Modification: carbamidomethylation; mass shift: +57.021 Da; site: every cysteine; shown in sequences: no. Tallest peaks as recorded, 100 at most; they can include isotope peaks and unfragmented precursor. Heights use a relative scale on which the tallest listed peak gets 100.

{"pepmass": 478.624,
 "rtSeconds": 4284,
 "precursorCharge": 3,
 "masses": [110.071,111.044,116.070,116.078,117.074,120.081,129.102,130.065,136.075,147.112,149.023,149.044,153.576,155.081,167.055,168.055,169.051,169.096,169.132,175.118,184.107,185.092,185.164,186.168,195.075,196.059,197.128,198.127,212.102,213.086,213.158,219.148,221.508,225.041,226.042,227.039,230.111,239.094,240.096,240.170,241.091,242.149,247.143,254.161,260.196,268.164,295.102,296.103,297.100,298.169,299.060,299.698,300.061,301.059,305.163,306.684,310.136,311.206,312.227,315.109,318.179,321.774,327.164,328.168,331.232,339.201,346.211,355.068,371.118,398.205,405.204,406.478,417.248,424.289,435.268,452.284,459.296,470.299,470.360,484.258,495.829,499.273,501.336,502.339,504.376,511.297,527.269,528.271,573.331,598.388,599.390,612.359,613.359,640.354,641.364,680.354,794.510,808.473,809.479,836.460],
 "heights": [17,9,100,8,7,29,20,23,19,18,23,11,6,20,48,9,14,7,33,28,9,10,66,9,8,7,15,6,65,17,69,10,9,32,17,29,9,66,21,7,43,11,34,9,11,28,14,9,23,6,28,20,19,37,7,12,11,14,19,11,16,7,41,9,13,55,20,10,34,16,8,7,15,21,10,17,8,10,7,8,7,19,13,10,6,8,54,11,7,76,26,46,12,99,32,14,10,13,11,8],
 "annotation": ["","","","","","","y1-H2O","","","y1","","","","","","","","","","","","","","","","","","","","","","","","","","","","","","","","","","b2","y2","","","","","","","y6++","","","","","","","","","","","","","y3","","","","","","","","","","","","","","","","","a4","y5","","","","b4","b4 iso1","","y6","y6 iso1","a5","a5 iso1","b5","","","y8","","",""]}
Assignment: RPSWLPVPGLALK
Reliability: very strong, 99%
Modifications: none | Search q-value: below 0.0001 | From protein: Epimerase family protein YfcH (NITMOv2_0139, A0A0K2G6U5) | Measured neutral mass: 1432.850 Da

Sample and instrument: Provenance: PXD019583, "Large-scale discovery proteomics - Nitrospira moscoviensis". The biological source of the sample is Nitrospira moscoviensis. Experimental condition: run type: fraction series; strain: M-1; genome: NZ_CP011801.1; material: cells; medium: NOB mineral salts medium with nitrite; setting: membrane bioreactor, steady state; extract: soluble protein fraction, high pH reversed-phase fractionated; fraction: high pH fraction 8. The peptides come from proteins digested with trypsin. MS/MS acquired on Q Exactive.